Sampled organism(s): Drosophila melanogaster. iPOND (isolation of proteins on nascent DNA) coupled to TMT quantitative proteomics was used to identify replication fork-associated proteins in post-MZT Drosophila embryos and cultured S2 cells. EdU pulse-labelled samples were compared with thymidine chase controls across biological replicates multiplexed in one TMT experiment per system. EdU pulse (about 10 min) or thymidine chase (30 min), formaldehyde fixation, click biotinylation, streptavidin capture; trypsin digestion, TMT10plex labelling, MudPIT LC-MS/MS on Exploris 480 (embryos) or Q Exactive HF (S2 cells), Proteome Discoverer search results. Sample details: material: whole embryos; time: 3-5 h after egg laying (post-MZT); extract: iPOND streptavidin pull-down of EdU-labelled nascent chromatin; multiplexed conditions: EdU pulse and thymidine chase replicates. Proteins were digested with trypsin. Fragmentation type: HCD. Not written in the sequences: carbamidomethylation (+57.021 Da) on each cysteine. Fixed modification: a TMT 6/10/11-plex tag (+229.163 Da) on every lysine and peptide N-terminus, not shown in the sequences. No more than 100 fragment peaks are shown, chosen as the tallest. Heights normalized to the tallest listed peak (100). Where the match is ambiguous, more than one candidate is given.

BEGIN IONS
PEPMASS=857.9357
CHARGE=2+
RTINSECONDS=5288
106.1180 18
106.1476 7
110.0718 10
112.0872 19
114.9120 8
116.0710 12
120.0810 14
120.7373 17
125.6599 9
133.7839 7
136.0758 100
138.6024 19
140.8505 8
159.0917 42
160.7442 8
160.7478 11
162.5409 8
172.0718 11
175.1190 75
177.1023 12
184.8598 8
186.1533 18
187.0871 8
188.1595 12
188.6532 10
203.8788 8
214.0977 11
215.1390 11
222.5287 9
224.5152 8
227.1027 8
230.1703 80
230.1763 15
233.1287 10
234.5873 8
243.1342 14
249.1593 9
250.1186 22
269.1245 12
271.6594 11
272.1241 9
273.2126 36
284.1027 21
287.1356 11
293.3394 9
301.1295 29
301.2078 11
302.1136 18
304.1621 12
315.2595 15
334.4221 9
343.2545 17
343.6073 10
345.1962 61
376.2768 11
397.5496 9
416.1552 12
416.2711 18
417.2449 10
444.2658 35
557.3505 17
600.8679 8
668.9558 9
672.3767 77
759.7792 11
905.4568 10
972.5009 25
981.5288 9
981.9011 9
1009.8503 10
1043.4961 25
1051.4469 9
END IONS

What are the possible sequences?
DVLDWNYYIER
Chance of being right: 0.99

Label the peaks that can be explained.
ion	m/z
y1	175.1190
y2	304.1621
y3	417.2449
y7	1043.4961
b1	345.1962
b2	444.2658
b3	557.3505
b4	672.3767
b6	972.5009
y2-NH3	287.1356
a2	416.2711
internal-DWN	416.1552
immonium R-NH3	112.0872
immonium Y	136.0758
immonium W	159.0917
whole tag	230.1703

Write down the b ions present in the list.
b1, b2, b3, b4 and b6.

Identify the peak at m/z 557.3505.
m/z 557.3505: b3, the first 3 residues (DVL), charge 1+.

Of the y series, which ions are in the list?
y1, y2, y3 and y7.

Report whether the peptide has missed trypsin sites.
Count: 0.